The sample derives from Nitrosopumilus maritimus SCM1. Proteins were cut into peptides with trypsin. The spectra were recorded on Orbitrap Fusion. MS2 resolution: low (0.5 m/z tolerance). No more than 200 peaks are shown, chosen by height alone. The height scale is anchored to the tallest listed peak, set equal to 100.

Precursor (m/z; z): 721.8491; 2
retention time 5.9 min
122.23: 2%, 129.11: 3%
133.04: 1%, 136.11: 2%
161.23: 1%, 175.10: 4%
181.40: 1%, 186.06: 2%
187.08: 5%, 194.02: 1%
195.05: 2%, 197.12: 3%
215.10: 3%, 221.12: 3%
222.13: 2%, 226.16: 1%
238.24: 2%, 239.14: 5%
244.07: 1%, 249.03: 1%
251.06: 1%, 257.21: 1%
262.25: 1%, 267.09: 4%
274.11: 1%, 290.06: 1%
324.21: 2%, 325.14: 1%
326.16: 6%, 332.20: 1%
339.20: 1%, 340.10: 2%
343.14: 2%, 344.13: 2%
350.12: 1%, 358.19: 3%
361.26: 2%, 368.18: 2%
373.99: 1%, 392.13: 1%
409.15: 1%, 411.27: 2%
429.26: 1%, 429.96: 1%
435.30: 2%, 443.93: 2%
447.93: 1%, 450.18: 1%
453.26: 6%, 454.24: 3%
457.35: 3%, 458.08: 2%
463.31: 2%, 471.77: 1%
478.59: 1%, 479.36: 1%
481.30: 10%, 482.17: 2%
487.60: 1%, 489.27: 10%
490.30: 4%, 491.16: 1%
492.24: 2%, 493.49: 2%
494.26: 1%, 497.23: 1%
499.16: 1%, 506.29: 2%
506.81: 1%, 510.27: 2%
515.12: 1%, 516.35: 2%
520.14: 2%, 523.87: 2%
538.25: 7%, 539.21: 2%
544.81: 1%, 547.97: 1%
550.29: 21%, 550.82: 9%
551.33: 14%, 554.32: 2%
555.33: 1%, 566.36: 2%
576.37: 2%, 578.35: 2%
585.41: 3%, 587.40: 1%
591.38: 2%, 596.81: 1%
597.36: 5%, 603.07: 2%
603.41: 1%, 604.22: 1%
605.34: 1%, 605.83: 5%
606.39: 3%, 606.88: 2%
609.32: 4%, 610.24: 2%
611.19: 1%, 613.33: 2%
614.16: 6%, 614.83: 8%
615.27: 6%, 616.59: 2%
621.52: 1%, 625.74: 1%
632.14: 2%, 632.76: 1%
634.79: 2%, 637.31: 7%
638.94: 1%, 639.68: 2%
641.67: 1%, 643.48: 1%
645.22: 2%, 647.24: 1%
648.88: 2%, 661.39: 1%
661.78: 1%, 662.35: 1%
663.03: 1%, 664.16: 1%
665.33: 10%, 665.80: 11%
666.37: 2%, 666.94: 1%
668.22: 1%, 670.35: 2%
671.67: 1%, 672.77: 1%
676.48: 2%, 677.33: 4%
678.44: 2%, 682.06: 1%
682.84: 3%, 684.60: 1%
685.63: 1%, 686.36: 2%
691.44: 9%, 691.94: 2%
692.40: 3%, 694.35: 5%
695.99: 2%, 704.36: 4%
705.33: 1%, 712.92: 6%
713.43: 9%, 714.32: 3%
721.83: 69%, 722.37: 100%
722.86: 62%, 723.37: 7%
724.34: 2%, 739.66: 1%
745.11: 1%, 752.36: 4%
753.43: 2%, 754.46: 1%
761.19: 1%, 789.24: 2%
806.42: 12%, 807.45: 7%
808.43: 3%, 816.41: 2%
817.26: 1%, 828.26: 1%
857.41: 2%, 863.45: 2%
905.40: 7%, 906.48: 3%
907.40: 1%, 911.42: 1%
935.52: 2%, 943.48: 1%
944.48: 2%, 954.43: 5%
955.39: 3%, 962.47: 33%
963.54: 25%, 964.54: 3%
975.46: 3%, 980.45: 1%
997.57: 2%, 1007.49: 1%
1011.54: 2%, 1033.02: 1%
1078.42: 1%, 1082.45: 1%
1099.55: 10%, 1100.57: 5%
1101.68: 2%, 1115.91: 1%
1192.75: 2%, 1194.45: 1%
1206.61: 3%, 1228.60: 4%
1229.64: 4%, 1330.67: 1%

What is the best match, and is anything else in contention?
* ITEHGVDSDGASVR | 99%

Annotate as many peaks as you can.
y1+ +R (175.10), y2+ +V (274.11), y3+ +S (361.26), y5+ +GA (489.27), y7+ +SD (691.44), y8+ +D (806.42), y9+ +V (905.40), y10+ +G (962.47), y11+ +H (1099.55), y11++ (550.29), y12+ +E (1228.60), y12++ (614.83), y13++ +T (665.80), b2+ +IT (215.10), b4+ +EH (481.30), b5+ +G (538.25), b6+ +V (637.31), b7+ +D (752.36), b9+ +SD (954.43), b10+ +G (1011.54), b11+ +A (1082.45), b12++ +S (585.41), y2-NH3+ (257.21), y10-H2O+ (944.48), b2-H2O+ (197.12), b3-H2O+ (326.16), b4-H2O+ (463.31), a2+ (187.08), a5+ (510.27), a6+ (609.32), precursor-H2O++ (712.92), b4+ iso1 (482.17), y5+ iso1 (490.30), b5+ iso1 (539.21), b7+ iso1 (753.43), y8+ iso1 (807.45), y9+ iso1 (906.48), b9+ iso1 (955.39), y10+ iso1 (963.54), y11+ iso1 (1100.57), y12+ iso1 (1229.64)

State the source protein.
Uncharacterized protein (Nmar_1462, A9A3U6), residues 40 to 53.

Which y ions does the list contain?
y1, y2, y3, y5, y7, y8, y9, y10, y11, y12 and y13.

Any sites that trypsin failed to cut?
No.

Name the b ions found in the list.
b2, b4, b5, b6, b7, b9, b10, b11 and b12.